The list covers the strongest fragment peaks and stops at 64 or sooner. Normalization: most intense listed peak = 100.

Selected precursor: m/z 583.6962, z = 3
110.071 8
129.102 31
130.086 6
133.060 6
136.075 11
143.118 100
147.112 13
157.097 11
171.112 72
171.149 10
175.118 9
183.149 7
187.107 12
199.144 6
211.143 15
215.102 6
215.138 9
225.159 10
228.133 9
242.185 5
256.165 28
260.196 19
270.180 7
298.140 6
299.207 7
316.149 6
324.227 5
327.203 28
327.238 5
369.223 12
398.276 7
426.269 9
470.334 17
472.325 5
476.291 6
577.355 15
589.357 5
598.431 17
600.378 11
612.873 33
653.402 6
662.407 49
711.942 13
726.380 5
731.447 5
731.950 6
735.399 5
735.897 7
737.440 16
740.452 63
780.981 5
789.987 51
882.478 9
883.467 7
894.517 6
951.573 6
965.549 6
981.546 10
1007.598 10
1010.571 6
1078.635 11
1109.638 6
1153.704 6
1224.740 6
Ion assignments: 129.102 is y1-H2O; 130.086 is y1-NH3; 143.118 is a2; 147.112 is y1; 157.097 is internal VG; 171.112 is b2; 171.149 is internal VV-CO; 183.149 is internal PI-CO; 199.144 is internal VV; 211.143 is internal PI; 228.133 is internal VAG; 242.185 is a3; 256.165 is internal VVG; 260.196 is y2; 270.180 is b3; 299.207 is a4; 324.227 is internal PIL; 327.203 is b4; 398.276 is a5; 426.269 is b5; 470.334 is y4; 577.355 is y11(2+); 598.431 is y5; 612.873 is y12(2+); 653.402 is b8; 662.407 is y13(2+); 711.942 is y14(2+); 731.447 is y15-H2O(2+); 731.950 is y15-H2O(2+) iso1; 740.452 is y15(2+); 780.981 is y16-H2O(2+); 789.987 is y16(2+); 1153.704 is y11; 1224.740 is y12
Possible sequences:
#1 AVVGVVAGGGRIDKPILK (confidence 0.99)
Mods: none; Calculated monoisotopic mass: 1748.0672 Da; Mass error: -0.3 ppm; Cleavages seen: 11 of 17; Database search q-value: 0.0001; From protein: Large ribosomal subunit protein uL2 (RPL8, P62917); Taxon: Homo sapiens; Precursor neutral mass: 1748.067 Da; Stretches of unproven order: A1-V2, G9-D13, P15-I16

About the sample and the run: Taxonomy: Homo sapiens. Proteins were cut into peptides with trypsin. Note that the data were acquired on Orbitrap Exploris 240 with HCD fragmentation.